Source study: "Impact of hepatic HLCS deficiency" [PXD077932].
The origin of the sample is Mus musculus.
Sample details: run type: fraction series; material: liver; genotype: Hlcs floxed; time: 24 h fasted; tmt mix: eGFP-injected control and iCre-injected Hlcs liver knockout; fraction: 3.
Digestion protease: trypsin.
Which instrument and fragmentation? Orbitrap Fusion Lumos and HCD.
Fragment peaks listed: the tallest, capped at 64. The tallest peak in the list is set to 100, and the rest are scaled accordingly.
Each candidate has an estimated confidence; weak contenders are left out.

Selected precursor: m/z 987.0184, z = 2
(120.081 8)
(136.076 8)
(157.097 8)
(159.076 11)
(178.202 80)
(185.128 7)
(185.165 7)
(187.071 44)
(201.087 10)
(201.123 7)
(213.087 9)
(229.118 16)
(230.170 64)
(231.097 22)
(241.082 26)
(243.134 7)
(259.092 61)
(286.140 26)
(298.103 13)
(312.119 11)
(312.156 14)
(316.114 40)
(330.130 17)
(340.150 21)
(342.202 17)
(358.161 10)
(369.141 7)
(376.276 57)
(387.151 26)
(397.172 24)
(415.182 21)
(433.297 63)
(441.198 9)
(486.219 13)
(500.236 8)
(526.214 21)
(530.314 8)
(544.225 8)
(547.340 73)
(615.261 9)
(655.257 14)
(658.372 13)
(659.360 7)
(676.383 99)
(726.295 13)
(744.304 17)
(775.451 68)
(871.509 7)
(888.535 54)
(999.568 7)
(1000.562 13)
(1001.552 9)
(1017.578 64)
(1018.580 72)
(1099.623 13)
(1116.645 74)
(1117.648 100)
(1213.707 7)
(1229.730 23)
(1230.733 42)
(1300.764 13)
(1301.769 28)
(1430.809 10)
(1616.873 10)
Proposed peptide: EEVGEEAIVELVENGK[TMT6plex]
Probability: 0.99
Modifications: a TMT 6/10/11-plex tag on K16; Precursor error: +1.0 ppm; Matched intensity: 83%; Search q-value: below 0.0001
Annotation: 376.276 (y1) | 433.297 (y2) | 547.340 (y3) | 676.383 (y4) | 775.451 (y5) | 888.535 (y6) | 1017.578 (y7) | 1116.645 (y8) | 1229.730 (y9) | 1300.764 (y10) | 259.092 (b2) | 358.161 (b3) | 415.182 (b4) | 544.225 (b5) | 744.304 (b7) | 530.314 (y3-NH3) | 658.372 (y4-H2O) | 659.360 (y4-NH3) | 871.509 (y6-NH3) | 999.568 (y7-H2O) | 1099.623 (y8-NH3) | 241.082 (b2-H2O) | 340.150 (b3-H2O) | 397.172 (b4-H2O) | 526.214 (b5-H2O) | 655.257 (b6-H2O) | 726.295 (b7-H2O) | 231.097 (a2) | 157.097 (int VG) | 159.076 (int GE-CO) | 185.128 (int AI) | 187.071 (int GE) | 201.087 (int EA) | 201.123 (int EV-CO) | 229.118 (int EV) | 243.134 (int EL) | 286.140 (int EVG) | 298.103 (int GEE-H2O) | 312.119 (int EEA-H2O) | 316.114 (int GEE) | 330.130 (int EEA) | 342.202 (int IVE) | 387.151 (int GEEA) | 230.170 (cleaved tag) | 1018.580 (y7 isotope) | 1117.648 (y8 isotope)